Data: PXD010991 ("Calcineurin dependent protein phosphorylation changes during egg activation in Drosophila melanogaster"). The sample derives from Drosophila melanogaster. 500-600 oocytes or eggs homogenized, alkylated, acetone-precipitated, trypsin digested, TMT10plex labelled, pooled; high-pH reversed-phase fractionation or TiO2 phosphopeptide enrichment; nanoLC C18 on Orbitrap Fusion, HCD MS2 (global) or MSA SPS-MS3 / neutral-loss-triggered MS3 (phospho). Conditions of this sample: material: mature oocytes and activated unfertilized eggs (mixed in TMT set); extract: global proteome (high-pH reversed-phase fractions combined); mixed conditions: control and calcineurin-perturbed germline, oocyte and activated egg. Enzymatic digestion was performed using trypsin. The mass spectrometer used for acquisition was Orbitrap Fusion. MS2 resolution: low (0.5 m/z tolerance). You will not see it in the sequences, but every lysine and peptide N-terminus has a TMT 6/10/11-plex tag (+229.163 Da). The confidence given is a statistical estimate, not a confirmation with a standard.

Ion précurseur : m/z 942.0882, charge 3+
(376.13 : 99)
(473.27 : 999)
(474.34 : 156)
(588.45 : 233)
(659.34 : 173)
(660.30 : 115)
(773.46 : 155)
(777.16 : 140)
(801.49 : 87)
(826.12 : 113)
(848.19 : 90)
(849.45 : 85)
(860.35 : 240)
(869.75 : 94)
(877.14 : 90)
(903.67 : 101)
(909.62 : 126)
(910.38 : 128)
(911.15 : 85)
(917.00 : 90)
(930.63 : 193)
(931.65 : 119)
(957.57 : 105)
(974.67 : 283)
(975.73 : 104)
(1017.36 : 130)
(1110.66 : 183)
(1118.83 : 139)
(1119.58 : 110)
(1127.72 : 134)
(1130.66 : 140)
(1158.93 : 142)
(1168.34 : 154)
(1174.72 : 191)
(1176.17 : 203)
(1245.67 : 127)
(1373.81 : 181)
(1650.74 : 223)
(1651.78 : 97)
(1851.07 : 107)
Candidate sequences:
* NEM[Oxidation]DS[Phospho]DLDQNYSLNSNADPK: high, 98%
Modified residues: oxidation on M3 and phosphorylation on S5; Chemical formula: C107[13C]8H181N28[15N]2O48PS; Theoretical neutral mass: 2823.2312 Da; Explained intensity: 72%; Cleavages seen: 11 of 19; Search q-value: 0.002; Protein match: Heat shock factor-binding protein 1 (BcDNA:RE36920, Q9VK90); Neutral mass: 2823.243 Da
Matched peaks:
(376.13 : 99) "y1"
(473.27 : 999) "y2 or b2"
(474.34 : 156) "n/a"
(588.45 : 233) "y3"
(659.34 : 173) "y4"
(660.30 : 115) "n/a"
(773.46 : 155) "y5"
(777.16 : 140) "b11-H3PO4^2"
(801.49 : 87) "n/a"
(826.12 : 113) "b11^2"
(848.19 : 90) "y13^2"
(849.45 : 85) "n/a"
(860.35 : 240) "y6 or b12-H2O^2"
(869.75 : 94) "b12^2"
(877.14 : 90) "b13-H3PO4^2"
(903.67 : 101) "n/a"
(909.62 : 126) "p-H3PO4^3"
(910.38 : 128) "n/a"
(911.15 : 85) "n/a"
(917.00 : 90) "b13-H2O^2"
(930.63 : 193) "n/a"
(931.65 : 119) "n/a"
(957.57 : 105) "y7-NH3"
(974.67 : 283) "y7"
(975.73 : 104) "y7 13C"
(1017.36 : 130) "b6"
(1110.66 : 183) "n/a"
(1118.83 : 139) "n/a"
(1119.58 : 110) "n/a"
(1127.72 : 134) "b18-H3PO4^2 or y18-H3PO4^2"
(1130.66 : 140) "b7"
(1158.93 : 142) "n/a"
(1168.34 : 154) "n/a"
(1174.72 : 191) "y9"
(1176.17 : 203) "b19-H3PO4^2"
(1245.67 : 127) "b8"
(1373.81 : 181) "b9"
(1650.74 : 223) "b11"
(1651.78 : 97) "b11 13C"
(1851.07 : 107) "b13"